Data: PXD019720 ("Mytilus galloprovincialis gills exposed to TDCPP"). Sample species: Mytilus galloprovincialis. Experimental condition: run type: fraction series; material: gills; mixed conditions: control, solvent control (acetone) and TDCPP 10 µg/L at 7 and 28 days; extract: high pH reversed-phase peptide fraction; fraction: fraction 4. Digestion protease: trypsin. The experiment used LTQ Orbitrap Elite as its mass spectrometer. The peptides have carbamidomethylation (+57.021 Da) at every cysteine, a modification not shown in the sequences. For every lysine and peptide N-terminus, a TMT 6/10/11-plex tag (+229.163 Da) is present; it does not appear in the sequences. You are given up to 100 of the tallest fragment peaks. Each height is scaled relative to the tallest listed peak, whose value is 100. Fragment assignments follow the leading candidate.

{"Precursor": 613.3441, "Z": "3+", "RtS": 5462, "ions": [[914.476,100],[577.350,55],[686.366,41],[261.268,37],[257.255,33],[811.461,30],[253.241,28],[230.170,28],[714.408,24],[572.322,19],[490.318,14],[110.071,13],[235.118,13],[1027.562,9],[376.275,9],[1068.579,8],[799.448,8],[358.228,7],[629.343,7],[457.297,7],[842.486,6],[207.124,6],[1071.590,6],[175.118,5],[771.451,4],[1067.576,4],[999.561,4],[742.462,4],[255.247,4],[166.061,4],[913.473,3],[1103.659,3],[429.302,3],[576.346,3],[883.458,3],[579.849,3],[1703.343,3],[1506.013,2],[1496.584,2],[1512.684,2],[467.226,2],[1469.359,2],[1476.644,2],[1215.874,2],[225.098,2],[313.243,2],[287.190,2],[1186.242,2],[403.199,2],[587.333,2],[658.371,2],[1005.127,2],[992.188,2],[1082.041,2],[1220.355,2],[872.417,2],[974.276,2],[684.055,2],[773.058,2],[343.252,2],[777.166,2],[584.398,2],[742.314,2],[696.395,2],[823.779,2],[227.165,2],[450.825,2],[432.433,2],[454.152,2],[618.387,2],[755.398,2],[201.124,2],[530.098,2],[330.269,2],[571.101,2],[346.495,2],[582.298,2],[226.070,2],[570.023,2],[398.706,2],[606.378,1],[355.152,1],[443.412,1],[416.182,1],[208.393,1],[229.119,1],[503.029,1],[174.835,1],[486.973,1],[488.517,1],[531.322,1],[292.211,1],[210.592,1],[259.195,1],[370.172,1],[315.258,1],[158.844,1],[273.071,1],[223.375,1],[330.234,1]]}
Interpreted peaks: y1 +K 376.275 | y2 +N 490.318 | y3 +S 577.350 | y4 +H 714.408 | y5 +P 811.461 | b1 +G 287.190 | b2 +A 358.228 | b3 +V 457.297 | b4 +D 572.322 | b5 +G 629.343 | b6 +G 686.366 | b7 +L 799.448 | b8 +D 914.476 | b9 +I 1027.562 | y4-18 696.395 | a1 259.195 | a2 330.234 | a3 429.302 | a6 658.371 | a7 771.451 | a9 999.561 | internal-LD-28 201.124 | internal-PH-28 207.124 | internal-HS 225.098 | internal-LD 229.119 | internal-PH 235.118 | imm(H) 110.071 | tag ion 230.170
What it could be:
1. GAVDGGLDIPHSNK [0.99]
Elemental formula: C74[13C]8H134N20[15N]2O25 | Precursor error: +0.3 ppm | Matched intensity: 62% | Bonds covered: 13 of 13 | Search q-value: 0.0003 | Protein match: Large ribosomal subunit protein uL18 (MGAL_10B016514, A0A8B6GGN9) | Position in protein: 165-178 | Species: Mytilus galloprovincialis | Neutral mass: 1837.010 Da | Residues the ladder does not order: none